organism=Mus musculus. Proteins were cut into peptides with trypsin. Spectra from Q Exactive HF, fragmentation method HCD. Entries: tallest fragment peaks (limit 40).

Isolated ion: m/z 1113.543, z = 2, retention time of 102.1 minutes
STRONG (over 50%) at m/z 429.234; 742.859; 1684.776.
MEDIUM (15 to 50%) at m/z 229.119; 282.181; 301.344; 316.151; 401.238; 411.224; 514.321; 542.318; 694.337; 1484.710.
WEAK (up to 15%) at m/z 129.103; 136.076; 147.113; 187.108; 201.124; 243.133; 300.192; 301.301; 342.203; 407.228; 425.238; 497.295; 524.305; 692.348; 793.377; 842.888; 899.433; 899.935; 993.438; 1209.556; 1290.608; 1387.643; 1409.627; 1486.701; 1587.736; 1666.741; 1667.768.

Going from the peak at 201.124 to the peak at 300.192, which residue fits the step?
The match is valine (V): gap 99.068, residue mass 99.068.

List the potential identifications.
LSVEIPCPPPVSEADLSTDEK
Chance of being right: 0.99

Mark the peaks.
147.11  y1
692.35  y6
1290.61  y12
694.34  y13^2+
1484.71  y14
742.86  y14^2+
1684.78  y16
842.89  y16^2+
899.43  y17^2+
201.12  b2
300.19  b3
429.23  b4
542.32  b5
129.10  y1-H2O
282.18  b3-H2O
411.22  b4-H2O
524.31  b5-H2O
401.24  a4
514.32  a5
187.11  SV internal
229.12  VE internal
243.13  EI internal
316.15  SVE internal
342.20  VEI internal
899.94  y17^2+ isotope

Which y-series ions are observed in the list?
y1, y6, y12, y13, y14, y16 and y17.

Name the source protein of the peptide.
Microtubule-associated protein 2 (Map2, P20357), residues 1175 to 1195.

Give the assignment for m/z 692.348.
The ion y6 gives the peak at m/z 692.348; it corresponds to the last 6 residues (LSTDEK), charge 1+.